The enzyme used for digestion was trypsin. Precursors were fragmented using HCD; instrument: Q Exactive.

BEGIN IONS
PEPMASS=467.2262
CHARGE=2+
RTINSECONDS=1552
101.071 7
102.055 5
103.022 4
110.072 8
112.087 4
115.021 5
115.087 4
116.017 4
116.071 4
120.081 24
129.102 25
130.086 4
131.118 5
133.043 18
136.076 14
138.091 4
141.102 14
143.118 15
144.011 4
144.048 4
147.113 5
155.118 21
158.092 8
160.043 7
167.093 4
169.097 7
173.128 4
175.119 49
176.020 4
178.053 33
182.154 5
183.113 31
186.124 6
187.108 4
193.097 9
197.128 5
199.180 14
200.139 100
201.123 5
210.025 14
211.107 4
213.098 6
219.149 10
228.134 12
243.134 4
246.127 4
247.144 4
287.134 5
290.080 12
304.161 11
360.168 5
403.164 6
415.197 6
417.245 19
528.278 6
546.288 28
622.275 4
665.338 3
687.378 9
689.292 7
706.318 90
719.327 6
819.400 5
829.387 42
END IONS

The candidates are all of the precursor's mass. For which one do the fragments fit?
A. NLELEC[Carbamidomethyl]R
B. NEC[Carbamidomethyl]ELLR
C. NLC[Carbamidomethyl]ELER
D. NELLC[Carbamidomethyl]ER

C, peptide NLC[Carbamidomethyl]ELER.

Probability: 99%
Peak labels: 102.06 imm(E), 112.09 imm(R-NH3), 133.04 imm(C(cam)), 158.09 y(1)-NH3, 175.12 y(1), 200.14 a(2), 211.11 b(2)-NH3, 228.13 b(2), 243.13 internal EL, 287.13 y(2)-NH3, 290.08 internal C[Carbamidomethyl]E, 304.16 y(2), 360.17 a(3), 403.16 internal LC[Carbamidomethyl]E, 417.25 y(3), 528.28 y(4)-H2O, 546.29 y(4), 689.29 y(5)-NH3, 706.32 y(5), 819.40 y(6)